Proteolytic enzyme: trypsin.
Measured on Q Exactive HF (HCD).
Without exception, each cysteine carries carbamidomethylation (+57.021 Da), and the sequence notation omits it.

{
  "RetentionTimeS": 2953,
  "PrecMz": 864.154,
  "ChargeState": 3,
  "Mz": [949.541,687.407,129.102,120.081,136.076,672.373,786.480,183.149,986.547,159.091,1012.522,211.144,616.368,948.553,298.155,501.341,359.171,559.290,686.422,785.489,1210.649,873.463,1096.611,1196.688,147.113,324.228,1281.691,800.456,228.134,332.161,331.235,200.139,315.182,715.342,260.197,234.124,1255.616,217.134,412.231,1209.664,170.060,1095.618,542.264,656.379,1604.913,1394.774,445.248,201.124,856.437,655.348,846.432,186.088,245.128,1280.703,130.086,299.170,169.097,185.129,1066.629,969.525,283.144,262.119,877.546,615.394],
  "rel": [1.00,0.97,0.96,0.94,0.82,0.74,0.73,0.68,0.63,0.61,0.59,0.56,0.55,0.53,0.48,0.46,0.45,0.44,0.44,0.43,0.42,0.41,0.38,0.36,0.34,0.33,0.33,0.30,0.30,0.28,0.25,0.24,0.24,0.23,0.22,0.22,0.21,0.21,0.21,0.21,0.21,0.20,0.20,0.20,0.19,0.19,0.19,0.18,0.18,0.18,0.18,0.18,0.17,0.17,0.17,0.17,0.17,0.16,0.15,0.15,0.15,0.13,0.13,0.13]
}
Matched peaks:
147.11 → y(1) +K
260.20 → y(2) +L
331.24 → y(3) +A
501.34 → y(5) +GL
616.37 → y(6) +N[Deamidated]
687.41 → y(7) +A
786.48 → y(8) +V
949.54 → y(9) +Y
1096.61 → y(10) +F
1210.65 → y(11) +N
1281.69 → y(12) +A
1394.77 → y(13) +L
1604.91 → y(15) +PI
315.18 → b(2) +WK
412.23 → b(3) +P
873.46 → b(7)
986.55 → b(8) +I
1196.69 → b(10) +PI
129.10 → y(1)-H2O
130.09 → y(1)-NH3
298.16 → b(2)-NH3
856.44 → b(7)-NH3
969.53 → b(8)-NH3
169.10 → internal-PA
183.15 → internal-IP-CO
185.13 → internal-LA
186.09 → internal-AN
200.14 → internal-LN-CO
211.14 → internal-IP
228.13 → internal-LN
234.12 → internal-NF-CO
262.12 → internal-NF
299.17 → internal-LAN
324.23 → internal-IPI
332.16 → internal-PAY
445.25 → internal-PAYL
559.29 → internal-PAYLN
656.38 → internal-PILANF
672.37 → internal-PAYLNI
120.08 → imm. F
136.08 → imm. Y
159.09 → imm. W
Candidate peptides: {"WKPAYLNIPILANFYVAN[Deamidated]GLALK": 0.90}
Modified residues: deamidation on N18; Monoisotopic mass: 2589.4359 Da; Explained intensity: 75%; Bond coverage: 16 of 22; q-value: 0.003; Precursor neutral mass: 2589.440 Da; Order not fixed by the main ion series: W1-K2, A4-N7, P9-I10, G19-L20